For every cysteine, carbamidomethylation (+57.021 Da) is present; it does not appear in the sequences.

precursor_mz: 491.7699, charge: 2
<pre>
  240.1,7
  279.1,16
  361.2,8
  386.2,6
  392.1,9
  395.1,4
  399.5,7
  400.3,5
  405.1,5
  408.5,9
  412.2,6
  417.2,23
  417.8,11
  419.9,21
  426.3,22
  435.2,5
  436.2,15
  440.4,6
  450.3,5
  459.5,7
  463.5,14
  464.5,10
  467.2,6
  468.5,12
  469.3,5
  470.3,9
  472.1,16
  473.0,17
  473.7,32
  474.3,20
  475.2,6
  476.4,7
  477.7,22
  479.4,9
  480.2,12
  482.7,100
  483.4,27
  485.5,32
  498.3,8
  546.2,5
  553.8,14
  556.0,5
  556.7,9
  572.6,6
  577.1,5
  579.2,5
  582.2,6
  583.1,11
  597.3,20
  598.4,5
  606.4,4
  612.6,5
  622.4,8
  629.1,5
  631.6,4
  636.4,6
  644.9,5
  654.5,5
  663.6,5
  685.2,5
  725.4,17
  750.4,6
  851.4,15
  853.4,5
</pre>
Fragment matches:
| m/z | ion |
|---|---|
| 361.2 | y3 |
| 498.3 | y4 |
| 597.3 | y5 |
| 725.4 | y6 |
| 419.9 | y7++ |
| 463.5 | y8++ |
| 386.2 | b4 |
| 485.5 | b5 |
| 622.4 | b6 |
| 750.4 | b7 |
| 851.4 | b8 |
| 426.3 | b8++ |
| 480.2 | y4-H2O |
| 240.1 | b3-H2O |
| 467.2 | b5-H2O |
| 482.7 | p-H2O++ |
| 598.4 | y5 isotope |
Leading candidate: GSLQVHQTL, 0.99
PTMs: none; Elemental formula: C42H71N13O14; Monoisotopic mass: 981.5243 Da; Error: +0.9 ppm; Bond coverage: 8 of 8; Observed mass: 981.525 Da; Cleavage: one end was not made by the enzyme

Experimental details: How were the spectra acquired? On Orbitrap Fusion ETD, using CID. Expect fragment mass errors of up to 0.5 m/z. No biological sample was used; the peptides were synthesised.